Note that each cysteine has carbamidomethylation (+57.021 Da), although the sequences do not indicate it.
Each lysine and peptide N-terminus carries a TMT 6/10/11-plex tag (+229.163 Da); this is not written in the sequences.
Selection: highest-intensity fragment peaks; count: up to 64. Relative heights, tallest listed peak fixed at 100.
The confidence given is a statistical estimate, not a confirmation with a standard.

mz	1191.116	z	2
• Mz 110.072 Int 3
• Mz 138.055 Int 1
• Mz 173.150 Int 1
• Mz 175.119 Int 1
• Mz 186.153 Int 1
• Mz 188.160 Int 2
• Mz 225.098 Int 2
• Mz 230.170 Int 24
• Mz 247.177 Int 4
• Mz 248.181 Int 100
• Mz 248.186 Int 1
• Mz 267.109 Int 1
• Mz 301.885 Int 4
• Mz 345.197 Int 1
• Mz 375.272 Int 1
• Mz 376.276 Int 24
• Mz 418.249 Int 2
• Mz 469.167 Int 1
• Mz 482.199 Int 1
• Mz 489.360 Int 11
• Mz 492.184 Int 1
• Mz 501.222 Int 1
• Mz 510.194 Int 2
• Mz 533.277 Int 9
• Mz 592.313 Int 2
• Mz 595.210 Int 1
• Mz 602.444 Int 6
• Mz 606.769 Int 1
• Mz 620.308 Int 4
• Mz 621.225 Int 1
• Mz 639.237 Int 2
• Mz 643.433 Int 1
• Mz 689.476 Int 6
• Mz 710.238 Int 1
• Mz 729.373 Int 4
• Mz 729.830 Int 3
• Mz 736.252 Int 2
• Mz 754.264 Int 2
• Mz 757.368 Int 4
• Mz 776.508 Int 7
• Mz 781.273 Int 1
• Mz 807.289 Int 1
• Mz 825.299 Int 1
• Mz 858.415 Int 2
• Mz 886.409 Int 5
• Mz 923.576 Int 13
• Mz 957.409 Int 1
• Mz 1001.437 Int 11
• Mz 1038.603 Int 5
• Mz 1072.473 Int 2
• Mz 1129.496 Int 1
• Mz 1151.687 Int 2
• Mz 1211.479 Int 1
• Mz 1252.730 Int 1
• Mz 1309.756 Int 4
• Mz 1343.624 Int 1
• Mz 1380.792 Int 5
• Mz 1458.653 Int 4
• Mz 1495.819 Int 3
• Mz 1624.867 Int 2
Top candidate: TSDSHEDAGTLDFSSLLK
Posterior probability: 0.99
Modified residues: only the fixed ones
Chemical formula: C97[13C]8H167N23[15N]2O37
Monoisotopic mass: 2380.2164 Da
Bonds covered: 16 of 17
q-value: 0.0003
Species: Mus musculus
Observed mass: 2380.217 Da
Fragment assignments: 376.276 = y1, 489.360 = y2, 602.444 = y3, 689.476 = y4, 776.508 = y5, 923.576 = y6, 1038.603 = y7, 1151.687 = y8, 1252.730 = y9, 1309.756 = y10, 1380.792 = y11, 1495.819 = y12, 1624.867 = y13, 418.249 = b2, 533.277 = b3, 620.308 = b4, 757.368 = b5, 886.409 = b6, 1001.437 = b7, 1072.473 = b8, 1129.496 = b9, 1343.624 = b11, 1458.653 = b12, 729.830 = b12++, 606.769 = b10-H2O++, 592.313 = a4, 729.373 = a5, 858.415 = a6, 225.098 = int(SH), 267.109 = int(HE), 469.167 = int(DSHE), 110.072 = immonium H, 230.170 = whole tag

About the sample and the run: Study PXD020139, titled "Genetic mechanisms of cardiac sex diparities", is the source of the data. The sample was sourced from Mus musculus. Recorded for this sample: material: heart; mixed conditions: sexes and strains or genotypes in one TMT set; fraction: 3. Proteins were cut into peptides with trypsin. The measurements used Q Exactive HF as the mass spectrometer and HCD for fragmentation.